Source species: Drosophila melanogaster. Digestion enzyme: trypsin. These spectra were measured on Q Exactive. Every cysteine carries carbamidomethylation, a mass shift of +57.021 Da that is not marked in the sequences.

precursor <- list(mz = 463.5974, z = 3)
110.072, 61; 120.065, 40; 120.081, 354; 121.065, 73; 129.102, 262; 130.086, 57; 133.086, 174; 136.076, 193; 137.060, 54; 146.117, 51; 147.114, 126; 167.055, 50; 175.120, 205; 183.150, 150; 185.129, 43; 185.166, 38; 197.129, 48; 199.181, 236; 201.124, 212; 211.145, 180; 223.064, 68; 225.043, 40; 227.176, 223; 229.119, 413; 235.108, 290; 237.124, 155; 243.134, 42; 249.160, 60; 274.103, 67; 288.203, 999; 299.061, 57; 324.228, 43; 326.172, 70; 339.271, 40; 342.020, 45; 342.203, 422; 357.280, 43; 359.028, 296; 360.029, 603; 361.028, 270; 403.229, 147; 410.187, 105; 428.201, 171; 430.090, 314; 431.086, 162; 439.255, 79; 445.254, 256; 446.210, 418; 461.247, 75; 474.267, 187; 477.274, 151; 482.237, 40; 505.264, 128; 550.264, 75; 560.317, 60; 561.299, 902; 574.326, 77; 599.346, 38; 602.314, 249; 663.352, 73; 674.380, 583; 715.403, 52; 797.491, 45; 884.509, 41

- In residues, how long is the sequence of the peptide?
  Length: 12 residues.

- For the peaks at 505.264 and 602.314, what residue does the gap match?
  Gap: 97.050 | Match: proline (P) | Residue mass: 97.053

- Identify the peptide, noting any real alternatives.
    VELYPIISADLR (confidence 99%)

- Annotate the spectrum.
  y2 (288.20), y5 (561.30), y6 (674.38), b3 (342.20), b2 (229.12), b5 (602.31), int II-CO (199.18), int II (227.18), a2 (201.12), y1 (175.12), immonium Y (136.08), y4 (474.27), int PI (211.15), a4 (477.27), int PI-CO (183.15), y3 (403.23), b4 (505.26), a5 (574.33), int SAD (274.10), b6 (715.40), int PII (324.23), int EL (243.13), y8 (884.51)

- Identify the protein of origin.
  LD24714p (Prp40, Q9VQK5), residues 470 to 481.

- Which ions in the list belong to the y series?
  y1, y2, y3, y4, y5, y6 and y8.

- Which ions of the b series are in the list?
  b2, b3, b4, b5 and b6.